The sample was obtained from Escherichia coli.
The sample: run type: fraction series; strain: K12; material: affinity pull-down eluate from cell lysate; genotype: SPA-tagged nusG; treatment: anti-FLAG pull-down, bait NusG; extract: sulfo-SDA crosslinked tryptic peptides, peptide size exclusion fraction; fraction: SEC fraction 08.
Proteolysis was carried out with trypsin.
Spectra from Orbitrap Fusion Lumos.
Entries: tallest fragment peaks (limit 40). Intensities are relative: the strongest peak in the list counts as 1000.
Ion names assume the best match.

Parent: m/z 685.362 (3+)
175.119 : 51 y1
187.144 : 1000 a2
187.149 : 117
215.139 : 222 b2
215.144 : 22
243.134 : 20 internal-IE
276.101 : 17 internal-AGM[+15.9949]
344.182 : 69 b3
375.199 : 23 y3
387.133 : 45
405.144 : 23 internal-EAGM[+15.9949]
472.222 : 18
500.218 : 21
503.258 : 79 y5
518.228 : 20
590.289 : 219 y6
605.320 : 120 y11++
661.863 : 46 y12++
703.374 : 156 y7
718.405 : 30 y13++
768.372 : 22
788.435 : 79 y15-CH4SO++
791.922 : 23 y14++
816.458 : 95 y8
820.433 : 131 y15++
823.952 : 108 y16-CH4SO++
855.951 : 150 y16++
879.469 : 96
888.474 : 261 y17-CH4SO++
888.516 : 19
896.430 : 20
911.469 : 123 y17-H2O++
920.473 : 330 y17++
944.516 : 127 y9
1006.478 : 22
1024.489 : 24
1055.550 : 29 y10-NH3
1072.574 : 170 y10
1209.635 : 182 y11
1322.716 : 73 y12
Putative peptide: TIEAGM[+15.9949]ILHQQLLSGAAER
How sure: 99%
Mods: oxidation on M6 | Calculated mass: 2053.0626 Da | Backbone bonds with an ion: 15 of 18 | Protein match: RNA polymerase-associated protein RapA (rapA, P60241) | Location: 184-202 | Precursor neutral mass: 2053.064 Da | Order not fixed by the main ion series: T1-I2, G15-A16, A17-E18